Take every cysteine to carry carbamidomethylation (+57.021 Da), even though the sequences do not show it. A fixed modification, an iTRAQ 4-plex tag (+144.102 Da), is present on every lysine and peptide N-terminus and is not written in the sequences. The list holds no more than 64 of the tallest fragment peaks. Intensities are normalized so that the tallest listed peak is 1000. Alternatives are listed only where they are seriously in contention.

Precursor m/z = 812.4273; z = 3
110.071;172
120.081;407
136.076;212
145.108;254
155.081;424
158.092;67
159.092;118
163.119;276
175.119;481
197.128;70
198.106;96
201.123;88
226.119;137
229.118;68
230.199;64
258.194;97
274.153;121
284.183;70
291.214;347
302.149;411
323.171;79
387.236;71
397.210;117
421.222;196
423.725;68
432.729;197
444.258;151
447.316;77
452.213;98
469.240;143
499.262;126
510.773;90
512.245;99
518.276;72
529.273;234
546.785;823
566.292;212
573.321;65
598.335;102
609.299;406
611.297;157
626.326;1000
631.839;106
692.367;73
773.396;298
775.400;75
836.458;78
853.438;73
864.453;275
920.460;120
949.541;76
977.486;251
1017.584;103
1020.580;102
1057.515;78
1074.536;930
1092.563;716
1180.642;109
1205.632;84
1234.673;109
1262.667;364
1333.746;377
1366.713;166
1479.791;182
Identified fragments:
y1: 175.119
y4: 529.273
y5: 626.326
y6: 773.396
y7: 920.460
y8: 977.486
y9: 1074.536
b4: 692.367
b5++: 397.210
b6: 864.453
b6++: 432.729
b8: 1092.563
b8++: 546.785
b10: 1262.667
b10++: 631.839
y1-NH3: 158.092
y4-NH3: 512.245
y5-NH3: 609.299
y9-NH3: 1057.515
b5-H2O: 775.400
b6-H2O++: 423.725
a6: 836.458
a10: 1234.673
int. PG: 155.081
int. VP: 197.128
int. LD-CO: 201.123
int. PQ: 226.119
int. LD: 229.118
int. PGF: 302.149
int. PPQ: 323.171
int. PPQE: 452.213
immonium F: 120.081
immonium Y: 136.076
intact tag: 145.108
Candidate peptides: {"RPYMTALDLGVPGFFPPQER": "firm"}
Calculated mass: 2434.2589 Da; Bond coverage: 12 of 19; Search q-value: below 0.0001; Protein match: Protein SPMIP9 (Spmip9, Q9DAG4); Location: 73-92; Observed mass: 2434.260 Da; Order not fixed by the main ion series: R1-M4, L7-D8, L9-G10, P17-E19

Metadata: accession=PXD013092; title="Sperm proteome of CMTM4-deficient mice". Source species: Mus musculus. Conditions of this sample: material: sperm; itraq mix: Cmtm4 knockout and wild type. The protease used was trypsin. Which instrument? Q Exactive.